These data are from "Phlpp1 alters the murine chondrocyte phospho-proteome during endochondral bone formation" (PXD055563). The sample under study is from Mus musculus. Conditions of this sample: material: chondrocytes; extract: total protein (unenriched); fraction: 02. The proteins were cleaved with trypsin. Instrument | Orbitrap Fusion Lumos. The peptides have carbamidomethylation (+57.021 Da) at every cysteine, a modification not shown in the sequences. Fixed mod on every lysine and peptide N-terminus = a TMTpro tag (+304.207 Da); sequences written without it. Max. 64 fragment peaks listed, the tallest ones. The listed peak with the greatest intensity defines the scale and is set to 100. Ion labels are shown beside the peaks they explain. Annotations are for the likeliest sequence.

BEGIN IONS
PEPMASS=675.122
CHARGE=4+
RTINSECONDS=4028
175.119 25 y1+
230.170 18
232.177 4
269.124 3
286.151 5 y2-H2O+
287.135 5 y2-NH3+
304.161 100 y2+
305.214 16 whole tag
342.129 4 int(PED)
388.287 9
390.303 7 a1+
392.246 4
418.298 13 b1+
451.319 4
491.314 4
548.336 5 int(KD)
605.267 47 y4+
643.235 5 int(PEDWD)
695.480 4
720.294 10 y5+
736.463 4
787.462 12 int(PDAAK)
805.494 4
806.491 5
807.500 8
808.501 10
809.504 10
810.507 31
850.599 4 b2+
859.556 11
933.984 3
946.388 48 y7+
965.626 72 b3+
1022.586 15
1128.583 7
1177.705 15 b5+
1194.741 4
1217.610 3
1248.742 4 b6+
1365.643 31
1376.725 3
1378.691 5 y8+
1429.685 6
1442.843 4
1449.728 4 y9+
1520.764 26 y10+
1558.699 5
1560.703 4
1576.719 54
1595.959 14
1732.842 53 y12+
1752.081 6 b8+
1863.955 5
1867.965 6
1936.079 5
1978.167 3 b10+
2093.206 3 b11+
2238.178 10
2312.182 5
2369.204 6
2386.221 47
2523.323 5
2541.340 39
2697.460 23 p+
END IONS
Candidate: IKDPDAAKPEDWDER (confidence 99%)
Modified residues: only the fixed ones; Molecular formula: C101[13C]21H192N24[15N]6O37; Intensity explained: 56%; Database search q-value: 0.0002; Precursor neutral mass: 2696.459 Da; Stretches of unproven order: P4-D5, P9-E10, W12-D13